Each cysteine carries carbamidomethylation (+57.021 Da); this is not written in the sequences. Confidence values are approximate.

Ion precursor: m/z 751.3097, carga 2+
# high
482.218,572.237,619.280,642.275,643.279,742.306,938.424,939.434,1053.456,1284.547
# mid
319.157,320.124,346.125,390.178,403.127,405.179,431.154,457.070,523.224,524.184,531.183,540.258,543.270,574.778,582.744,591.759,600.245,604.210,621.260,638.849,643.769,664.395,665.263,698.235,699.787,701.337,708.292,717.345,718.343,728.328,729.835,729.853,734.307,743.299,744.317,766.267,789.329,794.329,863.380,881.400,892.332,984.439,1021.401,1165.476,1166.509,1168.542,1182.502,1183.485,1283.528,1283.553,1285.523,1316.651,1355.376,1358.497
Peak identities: 319.157 = y_3; 320.124 = b_3; 431.154 = b_4-H2O; 482.218 = y_4; 582.744 = y_10-H2O²⁺; 591.759 = y_10²⁺; 619.280 = y_5; 642.275 = y_11²⁺; 701.337 = y_6-NH3; 718.343 = y_6; 742.306 = p-H2O²⁺; 766.267 = b_7-H2O; 863.380 = y_7-H2O; 881.400 = y_7; 938.424 = y_8; 939.434 = y_8 M+1; 1053.456 = y_9; 1165.476 = b_10-H2O; 1182.502 = y_10; 1183.485 = b_10; 1283.553 = y_11
Matches:
1. SMTEDGYVHYGDK | 0.99
PTMs: none
Calculated monoisotopic mass: 1500.6191 Da
Error: -9.5 ppm
Share of listed intensity explained: 50%
Cleavages seen: 9 of 12
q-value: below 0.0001
Neutral mass: 1500.605 Da
Cleavage: one end was not made by the enzyme

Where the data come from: Proteolysis: trypsin. Instrument used: timsTOF Pro.